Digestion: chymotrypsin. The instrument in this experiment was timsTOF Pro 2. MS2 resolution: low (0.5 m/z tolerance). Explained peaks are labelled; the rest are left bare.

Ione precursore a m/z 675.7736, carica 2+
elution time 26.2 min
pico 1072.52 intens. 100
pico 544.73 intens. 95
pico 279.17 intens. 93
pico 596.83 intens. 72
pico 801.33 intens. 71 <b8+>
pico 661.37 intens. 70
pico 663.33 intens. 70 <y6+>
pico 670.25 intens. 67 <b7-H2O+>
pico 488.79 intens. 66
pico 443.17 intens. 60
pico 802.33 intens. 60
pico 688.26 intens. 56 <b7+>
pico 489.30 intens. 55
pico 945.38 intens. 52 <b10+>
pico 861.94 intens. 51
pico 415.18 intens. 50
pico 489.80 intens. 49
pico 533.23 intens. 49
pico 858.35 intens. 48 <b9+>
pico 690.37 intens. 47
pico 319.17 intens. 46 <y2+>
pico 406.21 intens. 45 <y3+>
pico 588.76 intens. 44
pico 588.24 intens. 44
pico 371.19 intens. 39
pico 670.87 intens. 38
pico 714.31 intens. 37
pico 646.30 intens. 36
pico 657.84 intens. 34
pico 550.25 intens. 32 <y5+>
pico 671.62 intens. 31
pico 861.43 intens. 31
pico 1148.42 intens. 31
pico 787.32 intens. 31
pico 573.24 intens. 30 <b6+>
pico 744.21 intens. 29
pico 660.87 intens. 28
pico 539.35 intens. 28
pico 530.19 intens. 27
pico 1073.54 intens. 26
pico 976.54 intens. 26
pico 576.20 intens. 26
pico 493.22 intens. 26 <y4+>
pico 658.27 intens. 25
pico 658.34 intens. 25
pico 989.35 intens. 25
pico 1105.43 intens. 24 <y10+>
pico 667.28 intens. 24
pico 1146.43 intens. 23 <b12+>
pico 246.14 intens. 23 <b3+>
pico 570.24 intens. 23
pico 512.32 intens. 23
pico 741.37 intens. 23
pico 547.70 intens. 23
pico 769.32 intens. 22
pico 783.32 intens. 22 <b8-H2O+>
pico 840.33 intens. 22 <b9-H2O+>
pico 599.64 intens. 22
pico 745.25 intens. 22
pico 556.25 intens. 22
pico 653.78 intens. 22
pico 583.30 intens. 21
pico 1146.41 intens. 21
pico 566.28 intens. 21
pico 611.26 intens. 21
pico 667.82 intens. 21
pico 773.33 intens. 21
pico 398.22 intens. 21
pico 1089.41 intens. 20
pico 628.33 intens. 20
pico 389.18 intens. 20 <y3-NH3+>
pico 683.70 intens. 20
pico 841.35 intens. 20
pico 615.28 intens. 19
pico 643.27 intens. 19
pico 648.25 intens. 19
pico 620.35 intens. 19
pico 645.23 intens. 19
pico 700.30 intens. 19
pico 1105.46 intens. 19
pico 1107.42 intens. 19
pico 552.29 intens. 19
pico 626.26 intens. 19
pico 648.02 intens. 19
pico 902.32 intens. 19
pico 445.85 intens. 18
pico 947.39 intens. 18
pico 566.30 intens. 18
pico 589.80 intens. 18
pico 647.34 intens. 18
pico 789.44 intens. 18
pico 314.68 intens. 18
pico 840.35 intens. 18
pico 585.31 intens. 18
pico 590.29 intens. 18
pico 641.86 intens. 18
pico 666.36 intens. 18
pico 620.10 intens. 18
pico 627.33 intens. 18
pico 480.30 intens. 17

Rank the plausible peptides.
1. SASPDDDLGSSNW	confident

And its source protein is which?
Small acidic protein (SMAP, O00193), residues 15 to 27.